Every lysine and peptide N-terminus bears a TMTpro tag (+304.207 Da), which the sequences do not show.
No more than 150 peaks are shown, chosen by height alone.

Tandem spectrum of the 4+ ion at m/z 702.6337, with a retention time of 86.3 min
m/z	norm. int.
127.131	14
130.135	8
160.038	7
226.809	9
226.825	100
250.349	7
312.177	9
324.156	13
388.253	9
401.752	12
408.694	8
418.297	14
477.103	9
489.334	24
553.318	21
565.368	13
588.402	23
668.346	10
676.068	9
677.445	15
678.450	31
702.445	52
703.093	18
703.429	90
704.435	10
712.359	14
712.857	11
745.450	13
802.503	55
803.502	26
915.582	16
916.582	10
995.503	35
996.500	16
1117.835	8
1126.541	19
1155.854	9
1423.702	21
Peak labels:
  312.18 y2
  553.32 y5
  668.35 y6
  995.50 y11
  1126.54 y12
  1423.70 y15
  712.36 y15++
  418.30 b1
  489.33 b2
  588.40 b3
  802.50 b5
  915.58 b6
  127.13 reporter ion
  130.14 reporter ion
  712.86 y15++ isotope
  803.50 b5 isotope
  916.58 b6 isotope
  996.50 y11 isotope
Match: LAVDVIVNAANPSLMGGGGVDGAIHR - 90%
Elemental formula: C115[13C]7H204N34[15N]2O37S
Intensity explained: 44%
Bond coverage: 11 of 25

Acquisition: The digesting enzyme was trypsin. Spectra were acquired on Orbitrap Fusion Lumos.